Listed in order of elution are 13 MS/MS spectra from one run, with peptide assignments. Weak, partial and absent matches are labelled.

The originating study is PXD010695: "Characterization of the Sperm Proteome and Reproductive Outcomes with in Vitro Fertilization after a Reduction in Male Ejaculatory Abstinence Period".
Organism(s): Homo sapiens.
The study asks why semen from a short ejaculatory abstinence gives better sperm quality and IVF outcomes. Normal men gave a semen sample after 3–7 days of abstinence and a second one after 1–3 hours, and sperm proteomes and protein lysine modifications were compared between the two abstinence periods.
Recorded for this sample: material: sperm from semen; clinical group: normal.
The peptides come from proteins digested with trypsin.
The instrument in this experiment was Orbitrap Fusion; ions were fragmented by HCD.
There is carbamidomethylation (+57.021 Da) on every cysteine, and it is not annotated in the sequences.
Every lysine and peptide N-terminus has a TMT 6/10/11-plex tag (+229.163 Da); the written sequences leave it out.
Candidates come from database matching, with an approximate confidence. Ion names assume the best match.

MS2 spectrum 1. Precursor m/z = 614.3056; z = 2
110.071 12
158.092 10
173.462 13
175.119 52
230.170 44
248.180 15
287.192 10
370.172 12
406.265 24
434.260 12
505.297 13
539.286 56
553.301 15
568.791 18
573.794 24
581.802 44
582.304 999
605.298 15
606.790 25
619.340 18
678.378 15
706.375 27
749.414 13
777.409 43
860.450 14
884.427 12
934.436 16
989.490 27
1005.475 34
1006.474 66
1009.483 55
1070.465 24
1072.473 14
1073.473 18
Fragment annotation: y1 +R at 175.119 | b1 +G at 287.192 | b2 +F at 434.260 | b3 +A at 505.297 | b4 +N at 619.340 | b5 +S at 706.375 | b6 +A at 777.409 | y1-NH3 at 158.092 | b7-CH4SO at 860.450 | b8-CH4SO at 989.490 | a2 at 406.265 | a5 at 678.378 | a6 at 749.414 | precursor-CH4SO^2+ at 582.304 | precursor-H2O^2+ at 605.298 | tag ion at 230.170
Best candidate: GFANSAM[Oxidation]ER (90%)

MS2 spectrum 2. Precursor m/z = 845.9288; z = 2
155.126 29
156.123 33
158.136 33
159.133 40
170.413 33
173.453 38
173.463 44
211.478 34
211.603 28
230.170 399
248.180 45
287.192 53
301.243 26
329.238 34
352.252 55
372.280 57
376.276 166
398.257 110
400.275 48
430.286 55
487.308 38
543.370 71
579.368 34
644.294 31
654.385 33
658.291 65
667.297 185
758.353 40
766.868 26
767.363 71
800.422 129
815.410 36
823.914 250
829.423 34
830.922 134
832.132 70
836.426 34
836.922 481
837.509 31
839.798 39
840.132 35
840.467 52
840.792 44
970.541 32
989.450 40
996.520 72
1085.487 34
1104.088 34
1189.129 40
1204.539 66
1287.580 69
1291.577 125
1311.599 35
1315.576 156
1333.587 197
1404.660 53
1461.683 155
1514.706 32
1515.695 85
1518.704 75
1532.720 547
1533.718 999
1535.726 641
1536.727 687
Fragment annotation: y1 +K at 376.276 | y5 at 829.423 | y6 +C at 989.450 | y8 +SQ at 1204.539 | y9 +S at 1291.577 | y10 +L at 1404.660 | b1 +G at 287.192 | b2 +L at 400.275 | b3 +S at 487.308 | b10 at 1315.576 | a2 at 372.280 | a10 at 1287.580 | precursor-H2O^2+ at 836.922 | tag ion at 230.170
Best candidate: GLSSQCSNTEK plus a sodium ion in place of a proton (+21.982 Da), site not determined (65%)

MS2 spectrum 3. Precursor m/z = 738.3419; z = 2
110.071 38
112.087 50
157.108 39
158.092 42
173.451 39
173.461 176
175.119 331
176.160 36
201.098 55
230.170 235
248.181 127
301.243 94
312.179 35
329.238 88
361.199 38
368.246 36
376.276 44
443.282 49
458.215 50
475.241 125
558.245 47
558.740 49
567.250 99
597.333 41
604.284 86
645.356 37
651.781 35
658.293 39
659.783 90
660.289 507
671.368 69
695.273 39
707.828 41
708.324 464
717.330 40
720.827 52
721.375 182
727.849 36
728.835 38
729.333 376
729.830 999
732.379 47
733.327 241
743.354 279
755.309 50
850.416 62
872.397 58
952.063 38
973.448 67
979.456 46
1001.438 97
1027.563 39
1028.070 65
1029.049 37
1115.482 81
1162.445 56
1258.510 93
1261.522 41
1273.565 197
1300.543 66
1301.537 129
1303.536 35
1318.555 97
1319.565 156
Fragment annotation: y1 +R at 175.119 | y2 +W at 361.199 | y3 +N at 475.241 | y4 +E at 604.284 | y5 +E at 733.327 | b1 +V at 329.238 | b2 +N at 443.282 | b4 +YD[Cation:Na] at 743.354 | b5 +E at 872.397 | b6 +E at 1001.438 | b7 +N at 1115.482 | y1-H2O at 157.108 | y1-NH3 at 158.092 | y3-NH3 at 458.215 | a1 at 301.243 | a6 at 973.448 | precursor-H2O^2+ at 729.333 | precursor-NH3^2+ at 729.830 | imm R-NH3 at 112.087 | tag ion at 230.170
Best candidate: VNYDEENWR with a sodium ion in place of a proton (+21.982 Da); the site is not settled (90%)

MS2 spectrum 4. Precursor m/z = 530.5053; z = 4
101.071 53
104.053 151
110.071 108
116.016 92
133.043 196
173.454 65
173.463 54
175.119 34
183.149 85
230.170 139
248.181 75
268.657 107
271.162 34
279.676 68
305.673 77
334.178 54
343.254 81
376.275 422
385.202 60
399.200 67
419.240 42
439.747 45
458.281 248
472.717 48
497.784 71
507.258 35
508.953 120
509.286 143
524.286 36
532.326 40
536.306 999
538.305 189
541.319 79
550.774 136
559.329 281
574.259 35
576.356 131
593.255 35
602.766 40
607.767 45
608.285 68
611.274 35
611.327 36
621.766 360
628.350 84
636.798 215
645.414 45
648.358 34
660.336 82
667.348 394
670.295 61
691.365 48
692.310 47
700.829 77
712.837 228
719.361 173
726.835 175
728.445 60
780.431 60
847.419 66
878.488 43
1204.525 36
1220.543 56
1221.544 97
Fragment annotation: -
Best candidate: no reliable match

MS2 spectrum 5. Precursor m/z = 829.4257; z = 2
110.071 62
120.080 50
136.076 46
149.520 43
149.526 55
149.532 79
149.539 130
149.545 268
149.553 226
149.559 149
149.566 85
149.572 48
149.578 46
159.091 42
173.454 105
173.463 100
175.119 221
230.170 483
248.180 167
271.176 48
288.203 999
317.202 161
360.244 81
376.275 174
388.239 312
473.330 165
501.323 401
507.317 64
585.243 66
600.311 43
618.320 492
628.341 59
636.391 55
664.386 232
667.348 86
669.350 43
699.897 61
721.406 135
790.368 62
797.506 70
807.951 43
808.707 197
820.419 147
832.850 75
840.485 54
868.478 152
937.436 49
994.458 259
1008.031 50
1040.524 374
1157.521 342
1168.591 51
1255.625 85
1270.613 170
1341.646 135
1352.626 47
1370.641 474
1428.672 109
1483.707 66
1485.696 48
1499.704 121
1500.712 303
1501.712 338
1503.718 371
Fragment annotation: y1 +R at 175.119 | y2 +L at 288.203 | y5 +QSN[Deamidated] at 618.320 | y7 +GD at 790.368 | y8 +F at 937.436 | y9 +G at 994.458 | y10 +Y at 1157.521 | y11 +I at 1270.613 | y12 +A at 1341.646 | b1 +S at 317.202 | b2 +A at 388.239 | b3 +I at 501.323 | b4 +Y at 664.386 | b5 +G at 721.406 | b6 +F at 868.478 | b8 +GD at 1040.524 | b9 +Q at 1168.591 | b10 +S at 1255.625 | b11 +N[Deamidated] at 1370.641 | y2-NH3 at 271.176 | y5-H2O at 600.311 | b11-H2O at 1352.626 | a2 at 360.244 | a3 at 473.330 | a4 at 636.391 | a6 at 840.485 | precursor-H2O^2+ at 820.419 | imm F at 120.080 | imm Y at 136.076 | tag ion at 230.170
Best candidate: SAIYGFGDQSN[Deamidated]LR (99%)

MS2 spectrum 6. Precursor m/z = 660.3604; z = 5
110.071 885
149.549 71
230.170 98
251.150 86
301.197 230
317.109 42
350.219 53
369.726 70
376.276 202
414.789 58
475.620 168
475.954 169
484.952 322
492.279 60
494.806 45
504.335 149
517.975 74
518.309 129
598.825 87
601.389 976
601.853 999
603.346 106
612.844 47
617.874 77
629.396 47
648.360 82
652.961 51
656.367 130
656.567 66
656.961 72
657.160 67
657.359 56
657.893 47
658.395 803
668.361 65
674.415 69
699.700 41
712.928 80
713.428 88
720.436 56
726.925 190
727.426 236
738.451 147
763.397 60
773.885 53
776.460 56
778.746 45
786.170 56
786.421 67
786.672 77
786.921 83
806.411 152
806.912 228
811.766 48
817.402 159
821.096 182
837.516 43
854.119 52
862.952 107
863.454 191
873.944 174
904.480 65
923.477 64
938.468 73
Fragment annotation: y1 +K at 376.276 | y2 +Q at 504.335 | y3 +P at 601.389 | y3^2+ at 301.197 | y4 +H at 738.451 | y4^2+ at 369.726 | y5 +V at 837.516 | y8^2+ +CAQ at 598.825 | y9^2+ +V at 648.360 | y11^2+ +ND[Cation:Na] at 773.885 | y12^2+ +S at 817.402 | y13^2+ +I at 873.944 | y14^2+ +V at 923.477 | b3^2+ +KLQ at 414.789 | b4^2+ +C at 494.806 | b6^2+ +VD at 601.853 | b7^2+ +L at 658.395 | b8^2+ +H at 726.925 | b8^3+ at 484.952 | b9^2+ +V at 776.460 | b9^3+ at 517.975 | b13^3+ at 668.361 | b17^3+ at 821.096 | b18^3+ +V at 854.119 | y4-H2O at 720.436 | precursor-NH3^5+ at 656.961 | internal LH at 251.150 | internal LHV at 350.219 | imm H at 110.071 | tag ion at 230.170 | b9^3+ isotope at 518.309 | precursor-NH3^5+ isotope at 657.160 | precursor-NH3^5+ 2nd isotope at 657.359 | b8^2+ isotope at 727.426
Best candidate: KLQCVDLHVISNDVCAQVHPQK + a sodium ion in place of a proton (+21.982 Da) (site open) (90%)

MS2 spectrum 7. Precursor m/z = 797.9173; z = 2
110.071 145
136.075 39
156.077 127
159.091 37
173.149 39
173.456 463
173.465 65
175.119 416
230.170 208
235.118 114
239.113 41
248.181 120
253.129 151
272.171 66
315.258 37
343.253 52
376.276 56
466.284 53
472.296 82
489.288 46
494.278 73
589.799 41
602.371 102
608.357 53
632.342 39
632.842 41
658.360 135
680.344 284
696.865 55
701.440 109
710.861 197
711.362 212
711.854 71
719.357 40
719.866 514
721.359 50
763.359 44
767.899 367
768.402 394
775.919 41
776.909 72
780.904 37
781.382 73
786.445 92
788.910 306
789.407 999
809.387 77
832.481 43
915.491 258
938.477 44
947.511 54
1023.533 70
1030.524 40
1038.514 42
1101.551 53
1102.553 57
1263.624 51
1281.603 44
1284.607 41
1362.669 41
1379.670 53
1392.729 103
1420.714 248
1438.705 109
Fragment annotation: y1 +R at 175.119 | y7 at 786.445 | y8 +E at 915.491 | y9 +D at 1030.524 | y10 +A at 1101.551 | b1 +L at 343.253 | b2 +E[Cation:Na] at 494.278 | b4 +AD at 680.344 | b5 +E at 809.387 | b11 at 1420.714 | a1 at 315.258 | a2 at 466.284 | precursor-H2O^2+ at 788.910 | precursor-NH3^2+ at 789.407 | tag ion at 230.170 | y10 isotope at 1102.553
Best candidate: LEADEVAAQLER, carrying a sodium ion in place of a proton (+21.982 Da) at an undetermined site (90%)

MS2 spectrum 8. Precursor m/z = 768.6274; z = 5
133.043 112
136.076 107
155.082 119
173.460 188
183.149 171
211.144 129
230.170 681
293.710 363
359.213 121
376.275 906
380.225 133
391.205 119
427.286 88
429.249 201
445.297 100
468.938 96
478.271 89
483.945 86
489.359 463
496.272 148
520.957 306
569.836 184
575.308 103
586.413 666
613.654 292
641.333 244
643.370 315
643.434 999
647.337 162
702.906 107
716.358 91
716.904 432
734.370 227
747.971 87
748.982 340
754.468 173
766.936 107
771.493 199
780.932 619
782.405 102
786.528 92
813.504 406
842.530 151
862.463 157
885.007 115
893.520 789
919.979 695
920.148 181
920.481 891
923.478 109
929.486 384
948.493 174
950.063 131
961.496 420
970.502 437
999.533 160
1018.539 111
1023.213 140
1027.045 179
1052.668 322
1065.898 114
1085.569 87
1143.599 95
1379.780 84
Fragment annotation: y1 +K at 376.275 | y2 +L at 489.359 | y3 +P at 586.413 | y3^2+ at 293.710 | y4 +G at 643.434 | y5 +Q at 771.493 | y6 +A at 842.530 | y8 +PL at 1052.668 | y10^2+ +SK at 748.982 | y11^2+ +E at 813.504 | y12^2+ +C at 893.520 | y13^2+ +L at 950.063 | b1 +E at 359.213 | b2 +H at 496.272 | b5^2+ +GLD at 391.205 | b6^2+ +K at 569.836 | b6^3+ at 380.225 | b7^2+ +F at 643.370 | b7^3+ at 429.249 | b8^2+ +F at 716.904 | b8^3+ at 478.271 | b9^2+ +Q at 780.932 | b9^3+ at 520.957 | b10^2+ +Y at 862.463 | b10^3+ at 575.308 | b11^2+ +D at 919.979 | b11^3+ at 613.654 | b12^2+ +T at 970.502 | b12^3+ at 647.337 | b13^2+ +L at 1027.045 | b17^3+ at 929.486 | b19^3+ +PL at 999.533 | b20^3+ +A at 1023.213 | b21^3+ +Q at 1065.898 | y5-NH3 at 754.468 | y12-NH3^2+ at 885.007 | b12-H2O^2+ at 961.496 | b13-NH3^2+ at 1018.539 | internal GP at 155.082 | internal PL-CO at 183.149 | internal PL at 211.144 | internal SK-H2O at 427.286 | internal SK at 445.297 | internal CESK at 734.370 | imm C(cam) at 133.043 | imm Y at 136.076 | tag ion at 230.170 | b11^2+ isotope at 920.481
Best candidate: EHGLDKFFQYDTLCESKPLAQGPLK via the M+1 peak (99%)

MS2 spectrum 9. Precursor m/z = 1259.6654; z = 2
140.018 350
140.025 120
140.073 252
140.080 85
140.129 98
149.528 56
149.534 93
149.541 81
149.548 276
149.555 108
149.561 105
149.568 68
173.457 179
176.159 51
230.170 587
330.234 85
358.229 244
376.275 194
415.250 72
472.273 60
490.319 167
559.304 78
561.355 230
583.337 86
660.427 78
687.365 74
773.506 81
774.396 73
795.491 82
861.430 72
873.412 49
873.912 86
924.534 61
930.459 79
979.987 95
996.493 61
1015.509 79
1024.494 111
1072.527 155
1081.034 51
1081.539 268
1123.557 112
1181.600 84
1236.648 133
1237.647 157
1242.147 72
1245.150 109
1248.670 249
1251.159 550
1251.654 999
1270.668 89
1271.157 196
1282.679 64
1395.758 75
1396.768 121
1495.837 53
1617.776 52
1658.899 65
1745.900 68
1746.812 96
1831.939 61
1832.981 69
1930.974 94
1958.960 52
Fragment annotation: y1 +K at 376.275 | y2 +N at 490.319 | y3 +A at 561.355 | y4 +V at 660.427 | y5 +L at 773.506 | y9 at 1282.679 | y10 +L at 1395.758 | y14 at 1831.939 | y18^2+ at 1081.034 | b1 +Q at 358.229 | b2 +G at 415.250 | b3 +G at 472.273 | b4 +S at 559.304 | b5 +Q at 687.365 | b6 +S at 774.396 | b7 +S at 861.430 | b8 +Y at 1024.494 | b9 +V at 1123.557 | b10 +L at 1236.648 | y16-NH3^2+ at 1015.509 | y18-NH3^2+ at 1072.527 | a1 at 330.234 | a8 at 996.493 | precursor-NH3^2+ at 1251.159 | tag ion at 230.170 | b10 isotope at 1237.647 | precursor-NH3^2+ isotope at 1251.654 | y10 isotope at 1396.768
Best candidate: QGGSQSSYVLQTEELVANK plus a sodium ion in place of a proton (+21.982 Da), site not determined (90%)

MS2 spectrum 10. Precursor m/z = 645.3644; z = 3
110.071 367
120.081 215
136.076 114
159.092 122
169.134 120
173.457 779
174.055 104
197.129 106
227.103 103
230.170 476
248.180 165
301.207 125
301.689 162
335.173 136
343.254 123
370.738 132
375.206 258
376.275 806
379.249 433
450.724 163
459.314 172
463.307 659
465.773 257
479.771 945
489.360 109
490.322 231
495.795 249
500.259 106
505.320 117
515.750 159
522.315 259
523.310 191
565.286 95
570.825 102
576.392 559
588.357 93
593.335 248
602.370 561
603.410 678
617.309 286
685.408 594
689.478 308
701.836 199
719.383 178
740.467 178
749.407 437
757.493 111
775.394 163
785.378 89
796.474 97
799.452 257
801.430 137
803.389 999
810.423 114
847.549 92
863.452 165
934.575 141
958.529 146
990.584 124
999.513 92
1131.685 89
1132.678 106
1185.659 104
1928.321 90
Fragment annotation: y1 +K at 376.275 | y2 +S at 463.307 | y3 +L at 576.392 | y4 +L at 689.478 | y6 +SA at 847.549 | y7 +S at 934.575 | b4 at 617.309 | b5 +W at 803.389 | b7 +PV at 999.513 | b5-H2O at 785.378 | a5 at 775.394 | imm W at 159.092 | tag ion at 230.170
Best candidate: GQDSWPVSSALLSK via the M+1 peak (99%)

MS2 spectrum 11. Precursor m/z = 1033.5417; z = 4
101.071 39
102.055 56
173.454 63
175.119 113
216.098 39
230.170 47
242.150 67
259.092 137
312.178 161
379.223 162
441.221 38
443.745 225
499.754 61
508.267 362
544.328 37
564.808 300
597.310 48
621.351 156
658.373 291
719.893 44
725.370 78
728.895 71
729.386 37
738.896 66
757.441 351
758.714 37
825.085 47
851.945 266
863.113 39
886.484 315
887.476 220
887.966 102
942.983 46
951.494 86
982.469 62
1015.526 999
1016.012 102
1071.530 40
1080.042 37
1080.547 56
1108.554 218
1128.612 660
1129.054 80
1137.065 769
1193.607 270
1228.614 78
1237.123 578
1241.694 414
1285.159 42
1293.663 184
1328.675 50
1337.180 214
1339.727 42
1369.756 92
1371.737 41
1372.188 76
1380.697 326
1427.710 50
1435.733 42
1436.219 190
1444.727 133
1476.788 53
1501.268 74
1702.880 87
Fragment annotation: y1 +R at 175.119 | y2 +H at 312.178 | y3 +E at 441.221 | y5 +GV at 597.310 | y6 +Q at 725.370 | y8 +QE at 982.469 | y9 +K at 1339.727 | y10 +H at 1476.788 | y10^2+ at 738.896 | y12 +PE at 1702.880 | y12^2+ at 851.945 | y14^2+ +QA at 951.494 | y15^2+ +E at 1016.012 | y16^2+ +Q at 1080.042 | y17^2+ +G at 1108.554 | y18^2+ +G at 1137.065 | y19^2+ +L at 1193.607 | y20^2+ +S at 1237.123 | y20^3+ at 825.085 | y21^2+ +L at 1293.663 | y22^2+ +S at 1337.180 | y23^2+ +S at 1380.697 | y24^2+ +Q at 1444.727 | y25^2+ +L at 1501.268 | b3 +LSN at 544.328 | b4 +N at 658.373 | b5 +V at 757.441 | b6 +E at 886.484 | b7 +E at 1015.526 | b8 +L at 1128.612 | b9 +L at 1241.694 | b10 +Q at 1369.756 | y14-NH3^2+ at 942.983 | y16-NH3^2+ at 1071.530 | y20-NH3^2+ at 1228.614 | y21-NH3^2+ at 1285.159 | y22-NH3^2+ at 1328.675 | y23-NH3^2+ at 1372.188 | y24-H2O^2+ at 1435.733 | y24-NH3^2+ at 1436.219 | internal QS at 216.098 | internal LQ at 242.150 | internal EE at 259.092 | imm Q at 101.071 | imm E at 102.055 | tag ion at 230.170 | y16^2+ isotope at 1080.547
Best candidate: LSNNVEELLQSSLSLGGQEQAPEHKQEQGVEHR via the M+2 peak (99%)

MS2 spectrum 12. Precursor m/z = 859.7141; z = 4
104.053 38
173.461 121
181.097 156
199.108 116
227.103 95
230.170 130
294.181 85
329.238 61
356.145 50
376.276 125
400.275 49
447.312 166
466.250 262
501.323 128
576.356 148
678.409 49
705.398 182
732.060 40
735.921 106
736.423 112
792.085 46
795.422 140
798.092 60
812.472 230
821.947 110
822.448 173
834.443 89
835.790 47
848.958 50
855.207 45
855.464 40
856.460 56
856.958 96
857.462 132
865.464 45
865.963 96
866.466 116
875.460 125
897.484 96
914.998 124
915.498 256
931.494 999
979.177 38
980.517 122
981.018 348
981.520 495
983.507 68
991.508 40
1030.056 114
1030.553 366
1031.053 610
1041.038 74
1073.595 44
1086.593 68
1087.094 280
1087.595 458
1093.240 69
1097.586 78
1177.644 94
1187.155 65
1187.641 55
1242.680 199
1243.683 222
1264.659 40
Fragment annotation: -
Best candidate: unassigned

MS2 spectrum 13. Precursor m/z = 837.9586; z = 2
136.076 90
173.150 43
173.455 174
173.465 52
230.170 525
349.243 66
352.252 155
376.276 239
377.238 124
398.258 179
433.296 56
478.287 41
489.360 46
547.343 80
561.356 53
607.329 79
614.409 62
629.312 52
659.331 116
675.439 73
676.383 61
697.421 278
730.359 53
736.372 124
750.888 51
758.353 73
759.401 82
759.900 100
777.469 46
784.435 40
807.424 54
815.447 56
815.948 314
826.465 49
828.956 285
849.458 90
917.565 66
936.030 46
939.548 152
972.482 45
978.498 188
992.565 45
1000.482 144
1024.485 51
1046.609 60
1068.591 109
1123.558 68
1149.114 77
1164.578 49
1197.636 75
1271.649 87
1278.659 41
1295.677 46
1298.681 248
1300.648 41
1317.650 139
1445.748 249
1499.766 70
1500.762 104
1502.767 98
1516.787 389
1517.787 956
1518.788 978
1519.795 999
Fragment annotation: y1 +K at 376.276 | y2 +L at 489.360 | y3 +W at 675.439 | y4 +E[Cation:Na] at 826.465 | y5 +I at 939.548 | y6 +E at 1068.591 | y7 +E at 1197.636 | y8 +T at 1298.681 | b1 +F at 377.238 | b2 +T at 478.287 | b3 +E at 607.329 | b4 +E at 736.372 | b5 +I at 849.458 | b6 +E[Cation:Na] at 1000.482 | a1 at 349.243 | a6 at 972.482 | precursor-H2O^2+ at 828.956 | tag ion at 230.170
Best candidate: FTEEIEWLK with a sodium ion in place of a proton (+21.982 Da); the site is not settled (90%)